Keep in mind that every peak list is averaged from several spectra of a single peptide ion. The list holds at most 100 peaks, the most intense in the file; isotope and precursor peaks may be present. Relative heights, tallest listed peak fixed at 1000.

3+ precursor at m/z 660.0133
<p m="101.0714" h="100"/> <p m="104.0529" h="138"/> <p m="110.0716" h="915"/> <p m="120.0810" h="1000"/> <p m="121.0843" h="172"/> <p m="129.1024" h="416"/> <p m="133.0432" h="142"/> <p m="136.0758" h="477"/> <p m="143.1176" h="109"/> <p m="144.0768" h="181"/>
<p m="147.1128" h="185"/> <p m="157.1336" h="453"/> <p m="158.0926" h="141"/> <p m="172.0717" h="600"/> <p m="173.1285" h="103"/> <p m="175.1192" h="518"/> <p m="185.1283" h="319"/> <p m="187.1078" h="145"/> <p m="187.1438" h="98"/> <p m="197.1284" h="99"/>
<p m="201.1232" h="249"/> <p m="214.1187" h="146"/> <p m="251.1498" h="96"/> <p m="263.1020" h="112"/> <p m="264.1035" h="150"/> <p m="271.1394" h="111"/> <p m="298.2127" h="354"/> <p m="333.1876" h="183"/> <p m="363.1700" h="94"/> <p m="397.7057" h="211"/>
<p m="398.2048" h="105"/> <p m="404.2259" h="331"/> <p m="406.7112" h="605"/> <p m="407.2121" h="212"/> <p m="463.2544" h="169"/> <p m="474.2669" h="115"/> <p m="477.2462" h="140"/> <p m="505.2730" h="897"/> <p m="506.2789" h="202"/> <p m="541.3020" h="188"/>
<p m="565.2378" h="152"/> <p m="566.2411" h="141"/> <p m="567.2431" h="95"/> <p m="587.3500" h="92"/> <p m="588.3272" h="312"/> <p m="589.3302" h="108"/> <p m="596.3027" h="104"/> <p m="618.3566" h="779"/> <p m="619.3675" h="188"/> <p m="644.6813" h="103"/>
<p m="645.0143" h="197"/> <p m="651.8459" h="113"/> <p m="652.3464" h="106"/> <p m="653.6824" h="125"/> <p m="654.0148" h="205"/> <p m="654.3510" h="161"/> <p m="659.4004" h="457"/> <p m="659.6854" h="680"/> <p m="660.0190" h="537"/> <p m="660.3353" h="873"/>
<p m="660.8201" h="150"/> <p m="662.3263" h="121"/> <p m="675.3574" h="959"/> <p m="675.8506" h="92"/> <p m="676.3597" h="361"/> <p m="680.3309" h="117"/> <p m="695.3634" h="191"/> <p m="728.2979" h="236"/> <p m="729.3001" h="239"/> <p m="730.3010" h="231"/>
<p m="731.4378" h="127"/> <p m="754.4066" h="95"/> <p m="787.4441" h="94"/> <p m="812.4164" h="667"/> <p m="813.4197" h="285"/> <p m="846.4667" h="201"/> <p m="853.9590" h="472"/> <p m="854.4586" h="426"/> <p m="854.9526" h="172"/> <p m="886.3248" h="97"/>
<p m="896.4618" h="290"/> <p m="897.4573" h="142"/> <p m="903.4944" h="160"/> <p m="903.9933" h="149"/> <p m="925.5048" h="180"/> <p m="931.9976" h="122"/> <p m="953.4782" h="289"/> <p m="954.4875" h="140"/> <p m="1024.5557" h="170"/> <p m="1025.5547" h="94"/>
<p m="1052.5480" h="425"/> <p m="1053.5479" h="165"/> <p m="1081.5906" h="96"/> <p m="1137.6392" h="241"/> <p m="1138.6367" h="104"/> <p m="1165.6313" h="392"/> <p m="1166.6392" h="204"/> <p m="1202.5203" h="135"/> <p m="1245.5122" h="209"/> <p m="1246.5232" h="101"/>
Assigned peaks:
y1	175.1192
y4	588.3272
y5	675.3574
y6	812.4164
y6++	406.7112
y7	925.5048
y7++	463.2544
y9	1081.5906
y9++	541.3020
y12++	675.8506
y15++	853.9590
y16++	903.4944
y17++	931.9976
y1-NH3	158.0926
y6-H2O++	397.7057
prec-H2O+++	654.0148
prec+++	660.0190
Imm-H	110.0716
y6-H2O++ 13C	398.2048
y6++ 13C	407.2121
y4 13C	589.3302
prec-H2O+++ 13C	654.3510
y5 13C	676.3597
y6 13C	813.4197
y15++ 13C	854.4586
y15++ 13C2	854.9526
y16++ 13C	903.9933
Best hit: (+58.01)-GGVSLRPGDGVIHSWLNR
Posterior probability: 0.99
Modified residues: carboxymethylation on the N-terminus; Monoisotopic mass: 1977.0181 Da; Explained intensity: 33%; Taxon: Escherichia coli; Residues whose order the peaks leave open: S4-R6, P7-D9, G10-V11, W15-N17

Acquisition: Sampled organism(s): Escherichia coli. Ions fragmented via HCD.